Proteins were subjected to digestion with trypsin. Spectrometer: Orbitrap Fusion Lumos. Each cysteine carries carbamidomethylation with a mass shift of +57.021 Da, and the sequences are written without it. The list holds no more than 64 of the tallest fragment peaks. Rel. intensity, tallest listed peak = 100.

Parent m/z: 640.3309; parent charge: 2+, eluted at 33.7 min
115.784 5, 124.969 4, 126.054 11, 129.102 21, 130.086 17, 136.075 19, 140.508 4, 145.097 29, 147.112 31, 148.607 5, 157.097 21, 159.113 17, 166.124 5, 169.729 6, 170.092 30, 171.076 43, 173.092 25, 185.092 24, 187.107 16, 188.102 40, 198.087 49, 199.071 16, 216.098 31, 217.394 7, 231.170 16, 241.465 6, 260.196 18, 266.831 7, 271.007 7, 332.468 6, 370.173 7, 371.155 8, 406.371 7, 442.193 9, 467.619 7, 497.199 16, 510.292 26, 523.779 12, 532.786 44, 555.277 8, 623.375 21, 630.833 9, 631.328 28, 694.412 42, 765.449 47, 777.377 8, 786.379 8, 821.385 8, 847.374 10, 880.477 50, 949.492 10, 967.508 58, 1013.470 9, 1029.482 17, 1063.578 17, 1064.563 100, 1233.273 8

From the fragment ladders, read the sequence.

Precursor: m/z 640.3309; charge: 2+; neutral mass: 1278.647 Da.

y ladder from the C-terminus, baseline water + proton = 19.018:
y1 147.112: +128.094 = K
y2 260.196: +113.084 = L/I
y4 510.292: +250.096 = possibly S + Y
y5 623.375: +113.083 = L/I
y6 694.412: +71.037 = A
y7 765.449: +71.037 = A
y8 880.477: +115.028 = a gap consistent with D
y9 967.508: +87.031 = S
y10 1064.563: +97.055 = P
Last y -> MH+ (whole peptide): 215.09 = possibly N + T, or Q + S

Combined: [215.09]PS[115.028]AAL[250.096]LK. These steps give only the mass of each gap. L = Leu or Ile.

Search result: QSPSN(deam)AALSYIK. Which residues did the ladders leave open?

QS weighs 215.091, for the gap of 215.09.
N(deam) weighs 115.027, for the gap of 115.028.
SY weighs 250.095, for the gap of 250.096.
Its calculated mass is 1278.646 Da, and the precursor gives 1278.647.

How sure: 0.99
Peak assignments: 129.102 (y1-H2O); 130.086 (y1-NH3); 136.075 (immonium Y); 147.112 (y1); 157.097 (internal-SP-CO); 185.092 (internal-SP); 188.102 (a2); 198.087 (b2-H2O); 199.071 (b2-NH3); 216.098 (b2); 260.196 (y2); 371.155 (internal-PSN(deam)A); 442.193 (internal-PSN(deam)AA); 497.199 (b5-H2O); 510.292 (y4); 523.779 (y10-H2O++); 532.786 (y10++); 555.277 (internal-PSN(deam)AAL); 623.375 (y5); 631.328 (parent-H2O++); 694.412 (y6); 765.449 (y7); 880.477 (y8); 949.492 (y9-H2O); 967.508 (y9); 1064.563 (y10)